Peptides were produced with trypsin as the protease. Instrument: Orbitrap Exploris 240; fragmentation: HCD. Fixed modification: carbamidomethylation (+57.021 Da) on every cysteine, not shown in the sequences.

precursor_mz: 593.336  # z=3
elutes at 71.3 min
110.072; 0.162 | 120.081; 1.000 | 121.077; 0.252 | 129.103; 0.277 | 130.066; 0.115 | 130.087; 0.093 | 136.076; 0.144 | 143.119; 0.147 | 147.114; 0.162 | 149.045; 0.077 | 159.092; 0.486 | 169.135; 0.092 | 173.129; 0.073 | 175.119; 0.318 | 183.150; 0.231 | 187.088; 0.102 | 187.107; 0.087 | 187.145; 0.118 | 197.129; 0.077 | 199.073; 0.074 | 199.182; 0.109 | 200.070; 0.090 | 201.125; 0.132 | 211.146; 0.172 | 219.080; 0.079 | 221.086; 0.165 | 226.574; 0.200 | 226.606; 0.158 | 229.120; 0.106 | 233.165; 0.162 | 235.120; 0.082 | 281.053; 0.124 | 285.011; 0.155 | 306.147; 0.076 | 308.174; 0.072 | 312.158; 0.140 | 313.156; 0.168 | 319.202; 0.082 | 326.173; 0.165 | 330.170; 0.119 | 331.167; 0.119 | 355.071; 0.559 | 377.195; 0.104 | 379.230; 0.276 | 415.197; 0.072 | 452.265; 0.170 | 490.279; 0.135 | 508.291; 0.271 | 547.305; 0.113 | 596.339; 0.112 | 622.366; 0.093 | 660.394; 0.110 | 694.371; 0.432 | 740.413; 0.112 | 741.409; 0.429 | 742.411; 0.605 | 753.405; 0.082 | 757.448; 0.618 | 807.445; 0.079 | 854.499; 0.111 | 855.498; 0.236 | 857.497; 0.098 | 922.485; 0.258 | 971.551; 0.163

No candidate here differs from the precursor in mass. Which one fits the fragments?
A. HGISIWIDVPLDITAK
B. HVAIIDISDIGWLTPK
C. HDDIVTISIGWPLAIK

(A)

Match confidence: 0.99
Annotated peaks: 147.114 is y1; 319.202 is y3; 547.305 is y5; 660.394 is y6; 757.448 is y7; 379.230 is y7++; 971.551 is y9; 308.174 is b3; 508.291 is b5; 694.371 is b6; 807.445 is b7; 922.485 is b8; 129.103 is y1-H2O; 130.087 is y1-NH3; 201.125 is y2-NH3; 740.413 is y7-NH3; 377.195 is b4-H2O; 490.279 is b5-H2O; 312.158 is DVP internal; 326.173 is PLD internal; 330.170 is DIT internal; 415.197 is WID internal; 110.072 is Imm-H; 159.092 is Imm-W